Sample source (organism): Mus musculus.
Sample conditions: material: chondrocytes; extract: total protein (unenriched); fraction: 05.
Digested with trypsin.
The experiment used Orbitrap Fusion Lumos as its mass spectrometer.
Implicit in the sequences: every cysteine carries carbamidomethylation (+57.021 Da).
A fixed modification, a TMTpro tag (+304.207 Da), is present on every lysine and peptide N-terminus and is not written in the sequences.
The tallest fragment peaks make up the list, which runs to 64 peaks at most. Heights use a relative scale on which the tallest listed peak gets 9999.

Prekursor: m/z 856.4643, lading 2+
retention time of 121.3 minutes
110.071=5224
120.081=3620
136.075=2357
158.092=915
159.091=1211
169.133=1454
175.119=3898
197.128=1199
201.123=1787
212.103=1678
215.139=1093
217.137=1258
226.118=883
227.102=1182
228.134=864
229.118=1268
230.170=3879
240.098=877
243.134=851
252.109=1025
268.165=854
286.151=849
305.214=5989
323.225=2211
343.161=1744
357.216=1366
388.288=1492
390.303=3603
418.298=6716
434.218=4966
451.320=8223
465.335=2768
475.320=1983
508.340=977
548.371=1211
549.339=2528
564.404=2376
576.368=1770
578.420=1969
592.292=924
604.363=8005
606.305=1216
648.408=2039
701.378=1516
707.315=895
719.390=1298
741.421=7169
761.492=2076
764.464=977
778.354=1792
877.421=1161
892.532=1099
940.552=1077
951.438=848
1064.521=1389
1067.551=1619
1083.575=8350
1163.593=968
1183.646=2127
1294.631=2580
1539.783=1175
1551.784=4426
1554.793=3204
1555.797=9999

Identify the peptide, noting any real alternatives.
IMVLMLTGDMQR (confidence 0.99)

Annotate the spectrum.
  158.092 y1-NH3
  175.119 y1
  286.151 y2-NH3
  305.214 tag ion
  390.303 a1
  418.298 b1
  434.218 y3
  549.339 b2
  648.408 b3
  707.315 y6
  761.492 b4
  892.532 b5
  951.438 y8
  1064.521 y9
  1163.593 y10
  1294.631 y11